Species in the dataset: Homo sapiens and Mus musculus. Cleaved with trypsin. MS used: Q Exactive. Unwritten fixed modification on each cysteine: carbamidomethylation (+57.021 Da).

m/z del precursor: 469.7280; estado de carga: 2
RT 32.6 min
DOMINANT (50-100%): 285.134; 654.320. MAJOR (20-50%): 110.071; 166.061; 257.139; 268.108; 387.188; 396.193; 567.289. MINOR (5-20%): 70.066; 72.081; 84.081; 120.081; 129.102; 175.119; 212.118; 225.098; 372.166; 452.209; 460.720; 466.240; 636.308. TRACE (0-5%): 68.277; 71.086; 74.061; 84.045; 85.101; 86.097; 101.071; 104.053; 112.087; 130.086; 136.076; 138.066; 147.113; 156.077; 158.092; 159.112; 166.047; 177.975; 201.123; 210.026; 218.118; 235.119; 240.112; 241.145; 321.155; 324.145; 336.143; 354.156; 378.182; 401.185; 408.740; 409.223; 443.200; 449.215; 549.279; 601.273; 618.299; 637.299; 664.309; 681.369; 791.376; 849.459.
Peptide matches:
  FHSTGAYR (confidence 99%)
Share of listed intensity explained: 73% | Bond coverage: 7 of 7 | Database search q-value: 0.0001 | Taxon: Homo sapiens | Neutral mass: 937.441 Da | Order taken from the database: none
Assigned peaks: y6+ 654.320; b2+ 285.134; y7++ 396.193; Imm-H 110.071; a2+ 257.139; y7-H2O++ 387.188; y5+ 567.289; p-H2O++ 460.720; y1+ 175.119; Imm-F 120.081; y6-H2O+ 636.308; y4+ 466.240; int. HS 225.098; b3+ 372.166; y2-NH3+ 321.155; Imm-Y 136.076; y6-NH3+ 637.299; y1-NH3+ 158.092; Imm-R-NH3 112.087; y7+ 791.376; y5-H2O+ 549.279; b3-H2O+ 354.156; y4-NH3+ 449.215; y3+ 409.223; b6+ 601.273; Imm-T 74.061